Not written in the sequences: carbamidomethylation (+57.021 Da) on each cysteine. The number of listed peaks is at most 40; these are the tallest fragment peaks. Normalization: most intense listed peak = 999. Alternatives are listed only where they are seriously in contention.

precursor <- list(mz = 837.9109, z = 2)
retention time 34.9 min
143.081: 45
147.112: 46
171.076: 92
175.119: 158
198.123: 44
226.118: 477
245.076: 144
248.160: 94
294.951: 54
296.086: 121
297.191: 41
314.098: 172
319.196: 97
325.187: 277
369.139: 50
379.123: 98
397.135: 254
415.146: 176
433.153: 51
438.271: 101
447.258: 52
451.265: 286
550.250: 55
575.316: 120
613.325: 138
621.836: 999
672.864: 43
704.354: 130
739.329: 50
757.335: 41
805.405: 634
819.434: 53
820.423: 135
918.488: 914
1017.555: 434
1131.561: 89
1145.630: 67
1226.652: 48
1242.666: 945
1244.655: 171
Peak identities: 147.112: y1 | 198.123: int PQ-CO | 226.118: int PQ | 245.076: b2 | 248.160: y2 | 314.098: b3-H2O | 319.196: y3 | 325.187: int PQV | 415.146: b4-H2O | 433.153: b4 | 438.271: int PQVL | 447.258: y4 | 575.316: y5 | 613.325: y11-NH3 2+ | 621.836: y11 2+ | 704.354: y6 | 739.329: b7-H2O | 757.335: b7 | 805.405: y7 | 918.488: y8 | 1017.555: y9 | 1242.666: y11
Plausible peptides:
- EDSTPQVLTEQQATK [99%]
Mods: none
Monoisotopic mass: 1673.8108 Da
Bond coverage: 11 of 14
Protein: Gamma-tubulin complex component 5 (TUBGCP5, Q96RT8)
Measured neutral mass: 1673.807 Da

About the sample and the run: Taxon: Homo sapiens. Peptides were fragmented with HCD.